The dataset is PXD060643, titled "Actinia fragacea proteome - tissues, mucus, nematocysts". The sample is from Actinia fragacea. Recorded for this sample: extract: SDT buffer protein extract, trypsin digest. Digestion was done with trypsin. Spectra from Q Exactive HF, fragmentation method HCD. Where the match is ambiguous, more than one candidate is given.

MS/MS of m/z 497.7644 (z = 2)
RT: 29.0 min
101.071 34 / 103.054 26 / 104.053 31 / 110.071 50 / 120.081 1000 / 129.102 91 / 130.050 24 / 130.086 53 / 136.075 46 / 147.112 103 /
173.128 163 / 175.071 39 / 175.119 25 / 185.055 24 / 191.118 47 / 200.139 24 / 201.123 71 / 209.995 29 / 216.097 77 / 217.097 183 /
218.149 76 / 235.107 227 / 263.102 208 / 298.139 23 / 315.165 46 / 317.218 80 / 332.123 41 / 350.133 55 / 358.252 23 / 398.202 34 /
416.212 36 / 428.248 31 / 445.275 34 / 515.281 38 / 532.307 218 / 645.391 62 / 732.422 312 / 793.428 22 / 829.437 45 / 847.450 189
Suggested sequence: FDSLSQVAK
Conf.: 0.99
Mods: none | Calculated monoisotopic mass: 993.5131 Da | Precursor mass error: +1.1 ppm | Backbone bonds with an ion: 8 of 8 | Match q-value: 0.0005
Identified fragments:
101.071 34 "Q immonium" / 103.054 26 "none" / 104.053 31 "none" / 110.071 50 "none" / 120.081 1000 "F immonium" / 129.102 91 "y1-H2O" / 130.050 24 "none" / 130.086 53 "y1-NH3" / 136.075 46 "none" / 147.112 103 "y1" /
173.128 163 "none" / 175.071 39 "none" / 175.119 25 "none" / 185.055 24 "none" / 191.118 47 "none" / 200.139 24 "y2-H2O" / 201.123 71 "y2-NH3" / 209.995 29 "none" / 216.097 77 "int(SQ)" / 217.097 183 "none" /
218.149 76 "y2" / 235.107 227 "a2" / 263.102 208 "b2" / 298.139 23 "none" / 315.165 46 "int(SQV)" / 317.218 80 "y3" / 332.123 41 "b3-H2O" / 350.133 55 "b3" / 358.252 23 "none" / 398.202 34 "none" /
416.212 36 "int(SLSQ)" / 428.248 31 "y4-NH3" / 445.275 34 "y4" / 515.281 38 "y5-NH3" / 532.307 218 "y5" / 645.391 62 "y6" / 732.422 312 "y7" / 793.428 22 "none" / 829.437 45 "y8-H2O" / 847.450 189 "y8"